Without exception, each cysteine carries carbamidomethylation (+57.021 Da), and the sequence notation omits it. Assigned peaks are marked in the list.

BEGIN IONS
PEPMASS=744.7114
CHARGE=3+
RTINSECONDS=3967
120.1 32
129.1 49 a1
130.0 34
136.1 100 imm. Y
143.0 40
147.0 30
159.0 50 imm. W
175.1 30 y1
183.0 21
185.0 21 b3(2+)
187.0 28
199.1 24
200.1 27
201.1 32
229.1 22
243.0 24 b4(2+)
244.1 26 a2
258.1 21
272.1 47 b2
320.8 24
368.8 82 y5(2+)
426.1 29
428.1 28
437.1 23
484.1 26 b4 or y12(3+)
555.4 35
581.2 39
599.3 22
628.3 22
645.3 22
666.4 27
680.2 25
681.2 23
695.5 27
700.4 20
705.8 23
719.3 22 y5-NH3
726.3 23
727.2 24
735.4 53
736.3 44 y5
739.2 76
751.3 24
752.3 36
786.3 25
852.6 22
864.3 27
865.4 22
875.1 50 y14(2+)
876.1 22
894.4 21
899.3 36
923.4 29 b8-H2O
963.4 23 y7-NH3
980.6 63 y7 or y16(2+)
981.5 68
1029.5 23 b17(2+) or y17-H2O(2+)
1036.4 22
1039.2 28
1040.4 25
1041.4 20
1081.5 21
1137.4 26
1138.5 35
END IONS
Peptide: RDPDLWASVLVEDNQYRR
Est. probability: 99%
Modified residues: none | Elemental formula: C97H150N30O31 | Theoretical neutral mass: 2231.1083 Da | Mass error: +1.8 ppm | Share of listed intensity explained: 34% | Bonds covered: 5 of 17

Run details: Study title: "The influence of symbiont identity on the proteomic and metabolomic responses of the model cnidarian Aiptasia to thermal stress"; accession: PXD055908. Biological source: Exaiptasia diaphana. Peptides were produced with trypsin as the protease. The mass spectrometer used was Orbitrap Fusion Lumos, with HCD as the fragmentation method. The fragment scans are low resolution (about ±0.5 m/z).